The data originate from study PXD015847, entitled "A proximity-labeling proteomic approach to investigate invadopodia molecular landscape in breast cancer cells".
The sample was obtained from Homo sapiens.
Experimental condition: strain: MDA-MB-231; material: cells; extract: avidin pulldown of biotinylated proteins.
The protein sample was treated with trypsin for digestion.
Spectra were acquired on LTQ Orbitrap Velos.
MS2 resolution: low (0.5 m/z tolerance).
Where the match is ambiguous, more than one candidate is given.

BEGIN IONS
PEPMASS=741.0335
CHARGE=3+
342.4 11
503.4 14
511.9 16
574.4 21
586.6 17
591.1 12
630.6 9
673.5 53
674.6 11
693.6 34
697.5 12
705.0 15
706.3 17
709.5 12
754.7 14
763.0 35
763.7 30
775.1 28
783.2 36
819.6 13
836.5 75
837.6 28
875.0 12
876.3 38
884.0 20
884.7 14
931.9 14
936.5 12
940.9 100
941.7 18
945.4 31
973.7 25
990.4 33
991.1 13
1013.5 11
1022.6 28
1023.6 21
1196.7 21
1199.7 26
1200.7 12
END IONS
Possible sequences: {"(+42.01)-AEVIDKNSGGWWYVQIGEK": 0.80}
Precursor neutral mass: 2220.079 Da
Labelled peaks:
342.4: b3
511.9: y8(2+)
574.4: y5
673.5: y6
674.6: y6 13C
693.6: b12(2+)
775.1: b13(2+)
836.5: y7
837.6: y7 13C
875.0: y15-H2O(2+)
884.0: y15(2+)
940.9: y16(2+)
945.4: b16(2+)
973.7: b17(2+)
990.4: y17(2+)
1013.5: b10
1022.6: y8
1023.6: y8 13C
1199.7: b11
1200.7: b11 13C